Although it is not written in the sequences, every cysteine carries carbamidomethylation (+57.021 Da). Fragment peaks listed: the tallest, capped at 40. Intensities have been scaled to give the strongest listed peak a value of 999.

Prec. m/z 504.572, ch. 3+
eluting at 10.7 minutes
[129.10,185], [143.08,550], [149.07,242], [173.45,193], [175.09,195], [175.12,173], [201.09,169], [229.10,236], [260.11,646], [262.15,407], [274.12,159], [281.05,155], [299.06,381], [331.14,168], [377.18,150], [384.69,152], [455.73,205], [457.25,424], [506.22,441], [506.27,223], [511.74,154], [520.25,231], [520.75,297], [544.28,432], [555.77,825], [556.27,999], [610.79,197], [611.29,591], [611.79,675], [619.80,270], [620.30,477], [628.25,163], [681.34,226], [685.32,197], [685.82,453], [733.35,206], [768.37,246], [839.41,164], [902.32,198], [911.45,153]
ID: AAMQAEAASHSPQGR (very strong)
PTMs: none
Formula: C60H98N22O22S
Calculated mass: 1510.6947 Da
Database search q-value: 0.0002
Peak labels:
143.08 → b2
175.12 → y1
201.09 → internal AE
260.11 → internal MQ
274.12 → b3
331.14 → internal AMQ
384.69 → y7 2+
455.73 → y9 2+
457.25 → y4
520.25 → y10 2+
520.75 → y10 2+ isotope
544.28 → y5
555.77 → y11 2+
556.27 → y11 2+ isotope
610.79 → y12-H2O 2+
611.29 → y12-NH3 2+
611.79 → y12-NH3 2+ isotope
619.80 → y12 2+
681.34 → y6
685.32 → y13 2+
768.37 → y7
839.41 → y8

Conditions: The sample was digested using trypsin. How were the spectra acquired? On Orbitrap Fusion, using HCD.